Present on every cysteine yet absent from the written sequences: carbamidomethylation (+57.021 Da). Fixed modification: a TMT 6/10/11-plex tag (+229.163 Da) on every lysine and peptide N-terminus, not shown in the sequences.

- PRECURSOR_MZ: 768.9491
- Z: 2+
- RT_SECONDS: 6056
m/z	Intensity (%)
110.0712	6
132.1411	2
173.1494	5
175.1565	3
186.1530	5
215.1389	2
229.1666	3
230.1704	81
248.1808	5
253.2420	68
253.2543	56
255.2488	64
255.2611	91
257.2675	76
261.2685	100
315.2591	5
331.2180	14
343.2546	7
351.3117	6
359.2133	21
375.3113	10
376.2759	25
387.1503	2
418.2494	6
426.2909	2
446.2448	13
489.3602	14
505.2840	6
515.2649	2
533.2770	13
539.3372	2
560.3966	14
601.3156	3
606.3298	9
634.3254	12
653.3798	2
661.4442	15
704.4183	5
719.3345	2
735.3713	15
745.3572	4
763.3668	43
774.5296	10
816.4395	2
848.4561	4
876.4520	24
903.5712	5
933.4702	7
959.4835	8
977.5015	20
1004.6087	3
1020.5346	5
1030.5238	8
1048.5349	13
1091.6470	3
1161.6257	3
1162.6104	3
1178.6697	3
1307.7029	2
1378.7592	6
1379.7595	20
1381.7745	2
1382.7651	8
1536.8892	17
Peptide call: ESSTELTALK (0.99)
Precursor error: +1.6 ppm
Share of listed intensity explained: 42%
Bond coverage: 9 of 9
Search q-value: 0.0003
Protein match: UDP-glucose:glycoprotein glucosyltransferase (MGAL_10B055210, A0A8B6CDP2)
Taxon: Mytilus galloprovincialis
Residues whose order the peaks leave open: none
Interpreted peaks: 230.1704 [cleaved tag] | 763.3668 [b5] | 376.2759 [y1] | 876.4520 [b6] | 359.2133 [b1] | 977.5015 [b7] | 1536.8892 [prec] | 735.3713 [a5] | 661.4442 [y4] | 560.3966 [y3] | 331.2180 [a1] | 489.3602 [y2] | 1048.5349 [b8] | 533.2770 [b3] | 446.2448 [b2] | 634.3254 [b4] | 774.5296 [y5] | 606.3298 [a4] | 1030.5238 [b8-H2O] | 959.4835 [b7-H2O] | 418.2494 [a2] | 505.2840 [a3] | 1020.5346 [a8] | 903.5712 [y6] | 848.4561 [a6] | 745.3572 [b5-H2O] | 1161.6257 [b9] | 1091.6470 [y8] | 515.2649 [b3-H2O]

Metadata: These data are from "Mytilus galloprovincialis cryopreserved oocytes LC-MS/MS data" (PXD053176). Sample from Mytilus galloprovincialis. Conditions of this sample: material: oocytes; multiplexed conditions: seawater control, DMSO 1.5 M, ethylene glycol 1.5 M, each cryoprotectant with flash freezing or monitored slow freezing; fraction: 4. Proteins were subjected to digestion with trypsin. The peptides were measured on LTQ Orbitrap Elite.